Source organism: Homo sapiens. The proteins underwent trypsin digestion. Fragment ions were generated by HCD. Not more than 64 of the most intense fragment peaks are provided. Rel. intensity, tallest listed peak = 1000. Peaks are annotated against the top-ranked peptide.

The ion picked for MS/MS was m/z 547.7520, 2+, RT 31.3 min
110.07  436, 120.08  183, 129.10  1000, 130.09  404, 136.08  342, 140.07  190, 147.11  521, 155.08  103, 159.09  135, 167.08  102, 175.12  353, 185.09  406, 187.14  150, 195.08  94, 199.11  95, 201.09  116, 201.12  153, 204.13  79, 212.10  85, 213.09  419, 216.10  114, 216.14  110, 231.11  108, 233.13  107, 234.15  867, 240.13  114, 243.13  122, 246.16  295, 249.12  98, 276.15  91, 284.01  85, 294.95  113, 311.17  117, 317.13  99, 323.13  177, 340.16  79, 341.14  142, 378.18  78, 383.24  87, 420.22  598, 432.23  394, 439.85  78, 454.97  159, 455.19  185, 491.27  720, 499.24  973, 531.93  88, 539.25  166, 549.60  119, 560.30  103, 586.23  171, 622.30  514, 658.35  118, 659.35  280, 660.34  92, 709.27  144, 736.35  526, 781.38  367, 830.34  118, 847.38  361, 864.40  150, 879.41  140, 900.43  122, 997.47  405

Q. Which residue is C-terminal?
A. K = lysine.

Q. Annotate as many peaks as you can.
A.
  147.11 y1 +K
  234.15 y2 +S
  420.22 y3 +W
  491.27 y4 +A
  622.30 y5 +M
  736.35 y6 +N
  864.40 y7 +Q
  129.10 y1-H2O
  130.09 y1-NH3
  216.14 y2-H2O
  847.38 y7-NH3
  213.09 b2-H2O
  341.14 b3-H2O
  455.19 b4-H2O
  586.23 b5-H2O
  317.13 internal NMA
  159.09 Imm-W

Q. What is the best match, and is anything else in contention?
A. ETQNMAWSK 99%

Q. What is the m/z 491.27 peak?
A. The signal at m/z 491.27 is annotated y4: the last 4 residues (AWSK), charge 1+.

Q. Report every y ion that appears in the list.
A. y1, y2, y3, y4, y5, y6 and y7.

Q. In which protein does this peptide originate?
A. Mitochondrial import inner membrane translocase subunit Tim23B (TIMM23B, Q5SRD1), residues 102 to 110 (other genes whose proteins hold it: 1).

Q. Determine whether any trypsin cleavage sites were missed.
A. No missed cleavages.